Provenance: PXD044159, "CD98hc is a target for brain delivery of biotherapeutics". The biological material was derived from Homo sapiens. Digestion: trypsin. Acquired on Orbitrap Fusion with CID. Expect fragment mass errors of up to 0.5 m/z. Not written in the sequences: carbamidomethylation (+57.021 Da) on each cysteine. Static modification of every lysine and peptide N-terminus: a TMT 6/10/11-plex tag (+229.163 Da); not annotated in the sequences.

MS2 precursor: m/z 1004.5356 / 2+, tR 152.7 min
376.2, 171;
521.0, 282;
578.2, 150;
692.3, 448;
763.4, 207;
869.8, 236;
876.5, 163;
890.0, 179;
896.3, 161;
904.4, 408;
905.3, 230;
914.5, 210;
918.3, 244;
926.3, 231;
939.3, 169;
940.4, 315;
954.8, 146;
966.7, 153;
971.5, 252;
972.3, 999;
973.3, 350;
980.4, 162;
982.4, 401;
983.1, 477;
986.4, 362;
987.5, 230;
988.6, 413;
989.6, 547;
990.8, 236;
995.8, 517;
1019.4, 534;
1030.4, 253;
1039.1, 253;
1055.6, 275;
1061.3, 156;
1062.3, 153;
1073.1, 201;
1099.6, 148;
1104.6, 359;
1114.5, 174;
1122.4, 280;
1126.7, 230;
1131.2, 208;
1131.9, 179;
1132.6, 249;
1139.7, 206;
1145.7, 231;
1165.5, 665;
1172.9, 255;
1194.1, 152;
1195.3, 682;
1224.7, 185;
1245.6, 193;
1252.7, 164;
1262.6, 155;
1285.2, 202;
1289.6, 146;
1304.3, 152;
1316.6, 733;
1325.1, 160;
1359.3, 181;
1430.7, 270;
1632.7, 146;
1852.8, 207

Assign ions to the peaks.
376.2 [y1 +K] | 763.4 [y4 +NCL] | 876.5 [y5 +I] | 989.6 [y6 +I] | 1104.6 [y7 +D] | 1316.6 [y9 +PD] | 1430.7 [y10 +N] | 578.2 [b3 +NSF] | 692.3 [b4 +N] | 904.4 [b6 +PD] | 1019.4 [b7 +D] | 1132.6 [b8 +I] | 1245.6 [b9 +I] | 1632.7 [b12 +NCL] | 971.5 [y6-H2O] | 1114.5 [b8-H2O] | 995.8 [parent-H2O 2+] | 905.3 [b6 isotope]

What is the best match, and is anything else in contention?
NSFNPDDIINCLK, very high

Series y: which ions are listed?
y1, y4, y5, y6, y7, y9 and y10.

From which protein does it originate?
Transforming growth factor-beta receptor-associated protein 1 (TGFBRAP1, Q8WUH2), residues 572 to 584.